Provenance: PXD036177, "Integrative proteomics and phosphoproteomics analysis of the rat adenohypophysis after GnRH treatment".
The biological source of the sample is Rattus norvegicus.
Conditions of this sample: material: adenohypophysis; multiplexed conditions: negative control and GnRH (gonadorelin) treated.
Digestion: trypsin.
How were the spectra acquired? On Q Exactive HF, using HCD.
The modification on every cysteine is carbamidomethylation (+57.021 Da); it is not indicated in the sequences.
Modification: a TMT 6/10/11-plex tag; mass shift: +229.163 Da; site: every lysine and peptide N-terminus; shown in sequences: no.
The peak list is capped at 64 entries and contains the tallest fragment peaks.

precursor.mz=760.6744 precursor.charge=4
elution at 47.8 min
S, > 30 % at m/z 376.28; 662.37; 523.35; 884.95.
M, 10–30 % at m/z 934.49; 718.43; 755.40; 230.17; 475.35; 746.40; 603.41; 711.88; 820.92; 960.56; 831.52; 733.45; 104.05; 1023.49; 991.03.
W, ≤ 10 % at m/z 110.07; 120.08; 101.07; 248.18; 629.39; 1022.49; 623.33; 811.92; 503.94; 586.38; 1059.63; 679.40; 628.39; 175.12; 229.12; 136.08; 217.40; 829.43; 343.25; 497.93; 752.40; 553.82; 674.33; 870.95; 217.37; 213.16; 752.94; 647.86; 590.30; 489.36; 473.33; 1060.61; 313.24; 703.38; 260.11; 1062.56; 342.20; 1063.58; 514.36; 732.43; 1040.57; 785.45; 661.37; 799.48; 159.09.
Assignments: 376.28: y1 +K, 475.35: y2 +V, 603.41: y3 +Q, 718.43: y4 +D, 831.52: y5 +I, 960.56: y6 +E, 1059.63: y7 +V, 553.82: b5^2, 647.86: b7^2 +TS, 711.88: b8^2 +Q, 755.40: b9^2 +S, 820.92: b10^2 +M, 884.95: b11^2 +Q, 934.49: b12^2 +V, 991.03: b13^2 +L, 1040.57: b14^2 +V, 586.38: y3-17, 746.40: b9-18^2, 811.92: b10-18^2, 213.16: int(VL), 229.12: int(VE), 260.11: int(MQ), 342.20: int(LVE), 101.07: Imm-Q, 104.05: Imm-M, 120.08: Imm-F, 230.17: tag ion
Suggested sequence: KFEQDTSQSMQVLVEIDQVK, probability 99%
Molecular formula: C125[13C]12H226N29[15N]3O42S
Calculated mass: 3038.6567 Da
Intensity explained: 58%
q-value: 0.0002
Protein match: Conserved oligomeric Golgi complex subunit 7 (Cog7, Q3T1G7)
Organism: Rattus norvegicus
Measured neutral mass: 3038.668 Da
Residues the ladder does not order: K1-D5, T6-S7